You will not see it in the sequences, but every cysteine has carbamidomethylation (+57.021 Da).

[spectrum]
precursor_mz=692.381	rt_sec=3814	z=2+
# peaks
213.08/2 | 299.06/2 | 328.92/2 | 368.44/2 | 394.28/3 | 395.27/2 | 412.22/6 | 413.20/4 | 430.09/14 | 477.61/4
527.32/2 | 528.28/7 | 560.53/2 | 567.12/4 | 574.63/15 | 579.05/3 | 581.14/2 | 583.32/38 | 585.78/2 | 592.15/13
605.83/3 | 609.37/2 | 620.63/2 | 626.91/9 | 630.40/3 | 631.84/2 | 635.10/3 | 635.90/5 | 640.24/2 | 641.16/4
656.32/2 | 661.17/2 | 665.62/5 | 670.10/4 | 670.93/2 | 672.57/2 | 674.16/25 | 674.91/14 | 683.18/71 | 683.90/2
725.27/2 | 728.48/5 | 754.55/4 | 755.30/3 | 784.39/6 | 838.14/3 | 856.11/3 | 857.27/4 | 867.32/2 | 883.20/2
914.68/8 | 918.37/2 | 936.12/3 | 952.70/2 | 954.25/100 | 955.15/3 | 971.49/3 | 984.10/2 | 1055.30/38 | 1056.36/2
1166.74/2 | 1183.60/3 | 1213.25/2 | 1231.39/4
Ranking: {"LSQTPESLDFLK[+6.0201]": "99%"}
Modified residues: a heavy SILAC label on K12
Matched intensity: 66%
Cleavages seen: 10 of 11
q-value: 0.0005
Protein match: Unconventional myosin-Ie (Myo1e, E9Q634)
Protein positions: 1007-1018
Taxon: Mus musculus
Observed mass: 1382.747 Da
Order not shown by the fragments: F10-L11
Ions assigned: 954.25: y8, 683.18: precursor-H2O²⁺, 1055.30: y9, 583.32: y10-H2O²⁺, 430.09: b4, 592.15: y10²⁺, 626.91: y11-H2O²⁺, 412.22: b4-H2O, 635.90: y11²⁺, 1231.39: b11, 857.27: y7, 477.61: y8²⁺, 641.16: y5, 955.15: y8 M+1, 1183.60: y10, 856.11: b8, 838.14: b8-H2O, 971.49: b9, 1056.36: y9 M+1, 656.32: b6

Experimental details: The biological material was derived from Mus musculus. The sample: strain: TtT/GF; material: cultured cells; silac mix: vehicle (light) and SB431542 TGFβ receptor I inhibitor (heavy); fraction: fraction 3. Proteolysis was carried out with trypsin. Instrument: LTQ Orbitrap. Fragments were measured at unit resolution, so match them within 0.5 m/z.